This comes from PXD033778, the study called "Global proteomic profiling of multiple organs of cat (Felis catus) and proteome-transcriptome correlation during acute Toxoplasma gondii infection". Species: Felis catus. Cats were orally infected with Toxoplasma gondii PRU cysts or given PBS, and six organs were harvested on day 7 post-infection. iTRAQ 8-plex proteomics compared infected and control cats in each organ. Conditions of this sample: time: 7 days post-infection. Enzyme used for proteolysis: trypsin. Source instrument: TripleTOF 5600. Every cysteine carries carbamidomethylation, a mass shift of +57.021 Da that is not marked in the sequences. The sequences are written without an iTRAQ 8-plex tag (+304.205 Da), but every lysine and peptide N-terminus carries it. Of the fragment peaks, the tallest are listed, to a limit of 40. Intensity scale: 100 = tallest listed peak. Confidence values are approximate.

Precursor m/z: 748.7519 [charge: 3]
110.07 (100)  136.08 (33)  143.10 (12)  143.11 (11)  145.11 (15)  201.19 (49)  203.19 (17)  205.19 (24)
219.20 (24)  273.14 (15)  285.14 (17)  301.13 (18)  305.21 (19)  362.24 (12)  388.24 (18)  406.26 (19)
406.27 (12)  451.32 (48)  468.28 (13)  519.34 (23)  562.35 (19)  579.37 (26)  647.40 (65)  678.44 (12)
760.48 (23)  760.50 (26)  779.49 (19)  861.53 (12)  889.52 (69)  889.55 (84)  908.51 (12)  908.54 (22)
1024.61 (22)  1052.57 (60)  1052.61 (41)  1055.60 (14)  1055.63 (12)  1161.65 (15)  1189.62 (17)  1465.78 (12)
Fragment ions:
immonium H: 110.07
immonium Y: 136.08
int(YH): 301.13
cleaved tag: 305.21
b_1: 406.26
y_1: 451.32
b_2: 519.34
y_2-NH3: 562.35
y_2: 579.37
b_3: 647.40
y_3: 678.44
b_4: 760.50
y_4: 779.49
b_5: 889.52
y_5: 908.54
b_6: 1052.61
y_6: 1055.60
b_9: 1465.78
Best hit: TLQLEYHFETVQK (0.99)
Modified residues: only the fixed ones
Formula: C89[13C]14H162N24[15N]2O29
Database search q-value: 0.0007
Protein's organism: Felis catus
Precursor neutral mass: 2243.234 Da
Order taken from the database: none